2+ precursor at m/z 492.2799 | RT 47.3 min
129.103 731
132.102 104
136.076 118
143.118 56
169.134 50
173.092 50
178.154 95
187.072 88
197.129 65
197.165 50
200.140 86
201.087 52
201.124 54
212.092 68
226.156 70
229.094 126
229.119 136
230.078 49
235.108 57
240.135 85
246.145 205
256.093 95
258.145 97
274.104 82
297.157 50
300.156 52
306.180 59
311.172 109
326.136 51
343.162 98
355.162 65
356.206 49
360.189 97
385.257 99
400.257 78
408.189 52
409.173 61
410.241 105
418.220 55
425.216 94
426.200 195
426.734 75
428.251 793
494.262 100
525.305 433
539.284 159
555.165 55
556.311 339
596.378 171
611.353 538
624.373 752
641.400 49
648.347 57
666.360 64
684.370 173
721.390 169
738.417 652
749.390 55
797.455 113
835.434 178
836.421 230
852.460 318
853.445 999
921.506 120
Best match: KEGLPVNNI (confidence 0.99)
Elemental formula: C43H74N12O14
Mass error: +0.5 ppm
Matched intensity: 54%
Bonds covered: 6 of 8
Protein match: Mediator of RNA polymerase II transcription subunit 16 (MED16, Q9Y2X0)
Organism: Homo sapiens
Peak assignments: 132.102: y1, 169.134: int(PV-CO), 187.072: int(EG), 197.129: int(PV), 229.094: int(NN), 229.119: y2-NH3, 240.135: b2-H2O, 246.145: y2, 258.145: b2, 297.157: b3-H2O, 300.156: int(EGL), 311.172: int(PVN), 343.162: y3-NH3, 360.189: y3, 400.257: a4, 410.241: b4-H2O, 418.220: b8-NH3++, 425.216: int(PVNN), 426.734: b8++, 428.251: b4, 525.305: b5, 539.284: y5-NH3, 556.311: y5, 596.378: a6, 624.373: b6, 721.390: b7-NH3, 738.417: b7, 835.434: b8-NH3, 852.460: b8

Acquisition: In terms of species, the sample is from Homo sapiens. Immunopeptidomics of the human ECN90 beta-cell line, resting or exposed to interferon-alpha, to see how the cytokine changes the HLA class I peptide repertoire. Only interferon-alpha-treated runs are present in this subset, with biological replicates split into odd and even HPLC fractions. Recorded for this sample: strain: ECN90 beta-cell line; material: pancreatic beta cells; treatment: interferon-alpha; fraction: odd HPLC fractions pool. Keep in mind that nobody digested this sample with a protease before measuring it. Acquired on Q Exactive HF.